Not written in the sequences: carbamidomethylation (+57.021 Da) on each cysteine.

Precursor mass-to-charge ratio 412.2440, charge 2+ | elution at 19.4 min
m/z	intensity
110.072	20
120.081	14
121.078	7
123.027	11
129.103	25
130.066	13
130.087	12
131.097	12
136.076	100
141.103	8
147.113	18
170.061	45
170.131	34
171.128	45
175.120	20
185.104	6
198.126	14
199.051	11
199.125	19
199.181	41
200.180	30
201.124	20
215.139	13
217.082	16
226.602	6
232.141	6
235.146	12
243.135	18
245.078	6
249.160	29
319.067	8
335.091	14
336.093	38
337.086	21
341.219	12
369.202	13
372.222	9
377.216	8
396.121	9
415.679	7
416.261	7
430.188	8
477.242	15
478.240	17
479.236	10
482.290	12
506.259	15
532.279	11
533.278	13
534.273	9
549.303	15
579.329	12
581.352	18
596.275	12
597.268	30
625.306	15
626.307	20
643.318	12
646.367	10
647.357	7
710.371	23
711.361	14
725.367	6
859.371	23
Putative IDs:
- LEVIHGR (80%)
- something else (20%)
Precursor neutral mass: 822.473 Da
Labelled peaks:
imm. H: 110.072
y1: 175.120
a2: 215.139
y2: 232.141
b2: 243.135
y3: 369.202
y4: 482.290
y5: 581.352

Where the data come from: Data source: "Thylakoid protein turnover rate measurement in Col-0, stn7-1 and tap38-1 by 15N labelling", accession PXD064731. Taxon: Arabidopsis thaliana. The study asks how state transitions affect thylakoid protein turnover in Arabidopsis. In vivo 15N labelling was used to measure turnover rates in wild type Col-0 and in stn7-1 and tap38-1 knockout mutants, which are locked in State I and State II respectively. Only two wild-type runs, at labelling time points T0 and T1, are present here. Thylakoid proteins reduced (TCEP), alkylated (iodoacetamide), trypsin in-solution digest, C18 desalting; nano-LC (Ultimate 3000, PepMap C18) on Orbitrap Exploris 240 with a long acetonitrile gradient; 15N metabolic labelling for turnover. Experimental condition: strain: Col-0; genotype: wild type; treatment: 15N metabolic labelling. Peptides were generated by digestion with trypsin. The fragmentation method was HCD, and the measurements were made on Orbitrap Exploris 240.